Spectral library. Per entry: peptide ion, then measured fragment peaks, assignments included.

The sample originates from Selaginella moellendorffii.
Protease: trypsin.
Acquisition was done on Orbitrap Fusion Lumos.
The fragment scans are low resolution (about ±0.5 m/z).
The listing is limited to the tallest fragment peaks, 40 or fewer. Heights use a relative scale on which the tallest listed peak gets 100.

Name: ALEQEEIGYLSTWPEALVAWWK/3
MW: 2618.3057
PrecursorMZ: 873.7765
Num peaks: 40
519.44 12 y3
550.66 24 y9++
590.50 13 y4
643.72 12 y10++
659.19 7 b12-H2O++
689.60 7 y5
690.54 7
700.59 7 b6
737.84 7 y12++
752.32 39 b13-H2O++
753.21 10
802.64 7 y6
803.66 7
813.64 19 b7
814.68 8 b7 isotope
862.37 24
904.44 6 y15++
966.34 10 b17++
1002.58 11
1015.98 17 b18++
1016.85 11
1033.72 21 b9
1034.70 13 b9 isotope
1051.18 8 b19++
1052.04 18
1095.55 17
1099.84 100 y9
1100.81 72 y9 isotope
1101.82 24
1145.04 6
1146.87 18 b10
1147.83 10 b10 isotope
1285.93 8 y10
1286.94 8 y10 isotope
1298.92 9
1316.89 14 b12-H2O
1317.91 9 b12-H2O isotope
1334.92 8 b12
1521.05 9 b13
1522.04 7 b13 isotope
P(correct): 99%

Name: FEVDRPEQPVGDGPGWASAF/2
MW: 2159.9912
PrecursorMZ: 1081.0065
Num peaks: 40
647.49 16 b5
735.57 16 y7
792.60 37 y8
793.62 14 y8 isotope
873.69 21 b7
874.84 15 b7 isotope
884.36 48 b16++
910.92 16
919.92 64 b17++
954.48 23
963.09 25
963.74 27
964.66 55 y10
965.70 26 y10 isotope
981.96 13
984.80 12 b8-NH3
989.95 48
990.71 13
998.98 83
1001.72 100 b8
1002.75 48 b8 isotope
1039.44 13
1045.77 13 y11-H2O
1050.65 12
1063.58 37 y11
1064.70 17 y11 isotope
1160.83 76 y12
1161.83 50 y12 isotope
1162.88 13
1197.86 80 b10
1198.87 58 b10 isotope
1288.90 12 y13
1369.95 52 b12
1370.96 38 b12 isotope
1426.98 17 b13
1428.00 13 b13 isotope
1515.09 19 y15
1516.06 18 y15 isotope
1767.16 13 b16
1768.20 16
P(correct): 99%

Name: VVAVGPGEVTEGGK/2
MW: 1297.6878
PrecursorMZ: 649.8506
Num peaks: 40
270.21 11 b3
327.33 6
341.33 8 a4
369.28 8 b4
398.41 5 a5
423.37 5
426.40 10 b5
437.43 4 y9++
466.04 9 y10++
491.45 4 y5
514.11 4
515.49 13 y11++
551.07 54 y12++
563.71 10
590.47 4 y6
600.55 4 y13++
616.30 9
617.13 29
618.10 10
631.64 8
632.50 5
640.67 52 precursor-H2O++
641.47 13
670.61 3
769.62 4
798.57 4
873.70 57 y9
874.65 19 y9 isotope
898.81 4
930.66 100 y10
931.65 34 y10 isotope
1003.65 7
1004.67 4
1026.80 4
1029.76 16 y11
1030.69 9 y11 isotope
1038.82 3 b11
1100.79 22 y12
1101.79 9 y12 isotope
1151.79 4
P(correct): 99%